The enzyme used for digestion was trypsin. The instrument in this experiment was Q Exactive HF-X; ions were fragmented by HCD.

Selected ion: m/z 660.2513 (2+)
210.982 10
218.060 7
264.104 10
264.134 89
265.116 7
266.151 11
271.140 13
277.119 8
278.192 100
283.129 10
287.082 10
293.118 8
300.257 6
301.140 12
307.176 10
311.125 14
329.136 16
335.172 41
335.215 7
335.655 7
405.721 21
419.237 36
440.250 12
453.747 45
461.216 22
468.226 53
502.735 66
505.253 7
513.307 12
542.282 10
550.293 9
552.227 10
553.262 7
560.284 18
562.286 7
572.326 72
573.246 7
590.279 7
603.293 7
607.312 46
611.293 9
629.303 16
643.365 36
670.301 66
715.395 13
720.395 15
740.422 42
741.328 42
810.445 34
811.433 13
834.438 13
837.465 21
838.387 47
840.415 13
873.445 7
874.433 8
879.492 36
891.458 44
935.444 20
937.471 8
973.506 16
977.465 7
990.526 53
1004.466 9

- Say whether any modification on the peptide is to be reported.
  Yes. Modification list: carbamidomethylation on C2, phosphorylation on S3, phosphorylation on S10 and a heavy SILAC label on R12.

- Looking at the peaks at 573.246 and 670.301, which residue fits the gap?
  Taking the difference yields 97.055, in agreement with proline (P), residue mass 97.053.

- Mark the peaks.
  278.19 y2; 572.33 y6-98; 502.74 y10-98^2; 670.30 y6; 468.23 y9^2; 838.39 y8; 740.42 y8-98; 419.24 y9-98^2; 643.37 y7-98; 837.47 y9-98; 935.44 y9; 266.15 int(PPA); 287.08 b3-98; 552.23 b6-98; 1004.47 y10-98; 218.06 b2; 573.25 y5; 335.66 y6^2

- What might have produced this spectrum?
  - GC[Carbamidomethyl]S[Phospho]PPAPAGS[Phospho]PR[Label:13C(6)] (0.99)

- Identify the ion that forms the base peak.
  The peak at m/z 278.192 belongs to y2, i.e. the last 2 residues (PR), charge 1+.

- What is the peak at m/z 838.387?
  Assignment for m/z 838.387: y8, i.e. the last 8 residues (PAPAGSPR), charge 1+.

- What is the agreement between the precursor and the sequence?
  Compared with the calculated m/z (660.2510), the error amounts to +0.5 ppm.